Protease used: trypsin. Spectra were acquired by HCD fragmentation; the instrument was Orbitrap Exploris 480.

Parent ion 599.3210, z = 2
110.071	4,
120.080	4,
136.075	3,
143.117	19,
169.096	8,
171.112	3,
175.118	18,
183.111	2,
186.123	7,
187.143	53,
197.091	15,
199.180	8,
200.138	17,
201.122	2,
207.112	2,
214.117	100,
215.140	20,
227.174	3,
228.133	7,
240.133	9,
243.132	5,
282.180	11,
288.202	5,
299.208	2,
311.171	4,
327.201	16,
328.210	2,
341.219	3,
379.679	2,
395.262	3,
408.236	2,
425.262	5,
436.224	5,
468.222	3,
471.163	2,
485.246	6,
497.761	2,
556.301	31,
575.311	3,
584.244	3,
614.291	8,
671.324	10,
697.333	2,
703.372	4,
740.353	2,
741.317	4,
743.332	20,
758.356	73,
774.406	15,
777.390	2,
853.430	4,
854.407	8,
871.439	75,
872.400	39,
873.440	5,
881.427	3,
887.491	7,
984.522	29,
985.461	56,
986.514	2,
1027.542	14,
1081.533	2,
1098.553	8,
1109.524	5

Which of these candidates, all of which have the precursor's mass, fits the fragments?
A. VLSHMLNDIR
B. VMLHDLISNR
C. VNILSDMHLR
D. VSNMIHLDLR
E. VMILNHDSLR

Option C.

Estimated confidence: secure, 99%
Ion assignments: H immonium 110.071, y1 175.118, internal-LS-H2O 183.111, a2 186.123, b2-NH3 197.091, internal-IL-CO 199.180, internal-NI-CO 200.138, internal-LS 201.122, b2 214.117, internal-IL 227.174, internal-NI 228.133, y2 288.202, a3 299.208, b3 327.201, internal-NIL 341.219, y6^2 379.679, y3-NH3 408.236, y3 425.262, y7^2 436.224, internal-SDMH 471.163, y4 556.301, y5 671.324, y6-H2O 740.353, y6 758.356, y7-H2O 853.430, y7-NH3 854.407, y7 871.439, y8 984.522, y9-NH3 1081.533
Looks chimeric with: TLLEEEYFR (2+), giving b2 215.140, y3 485.246, y4 614.291, y5 743.332, y7 985.461